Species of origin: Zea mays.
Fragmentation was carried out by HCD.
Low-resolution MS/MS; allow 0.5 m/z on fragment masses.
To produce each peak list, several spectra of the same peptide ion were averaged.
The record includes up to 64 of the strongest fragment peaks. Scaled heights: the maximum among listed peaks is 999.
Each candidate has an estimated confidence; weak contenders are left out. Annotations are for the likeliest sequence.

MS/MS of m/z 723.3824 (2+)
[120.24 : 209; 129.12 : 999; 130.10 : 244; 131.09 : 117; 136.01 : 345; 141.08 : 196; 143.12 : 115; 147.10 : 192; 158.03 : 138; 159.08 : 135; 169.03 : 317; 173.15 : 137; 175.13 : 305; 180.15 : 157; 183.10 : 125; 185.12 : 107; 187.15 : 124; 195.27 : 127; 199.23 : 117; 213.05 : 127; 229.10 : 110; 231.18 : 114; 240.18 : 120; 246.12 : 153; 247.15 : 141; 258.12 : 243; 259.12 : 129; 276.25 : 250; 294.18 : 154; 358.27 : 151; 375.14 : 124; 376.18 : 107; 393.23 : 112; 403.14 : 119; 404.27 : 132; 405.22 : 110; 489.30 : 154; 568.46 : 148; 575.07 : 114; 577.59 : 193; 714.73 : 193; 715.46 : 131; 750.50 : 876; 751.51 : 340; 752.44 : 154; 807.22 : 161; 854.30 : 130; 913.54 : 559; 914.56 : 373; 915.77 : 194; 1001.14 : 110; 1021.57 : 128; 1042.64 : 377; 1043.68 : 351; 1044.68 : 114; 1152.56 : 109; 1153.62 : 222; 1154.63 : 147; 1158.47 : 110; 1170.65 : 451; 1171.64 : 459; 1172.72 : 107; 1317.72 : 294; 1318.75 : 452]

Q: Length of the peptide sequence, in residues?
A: It contains 11 residues.

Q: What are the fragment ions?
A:
175.13	y1
246.12	y2
393.23	y3
750.50	y6
913.54	y7
1042.64	y8
1170.65	y9
1317.72	y10
276.25	b2
404.27	b3
489.30	y4-NH3
1153.62	y9-NH3
258.12	b2-H2O
120.24	imm. F
136.01	imm. Y
751.51	y6 M+1
914.56	y7 M+1
1154.63	y9-NH3 M+1

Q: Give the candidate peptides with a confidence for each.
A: KFQEYPFLFAR (99%)

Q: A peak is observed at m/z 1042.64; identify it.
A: Assignment for m/z 1042.64: y8, i.e. the last 8 residues (EYPFLFAR), charge 1+.

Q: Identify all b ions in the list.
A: b2 and b3.

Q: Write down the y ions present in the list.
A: y1, y2, y3, y6, y7, y8, y9 and y10.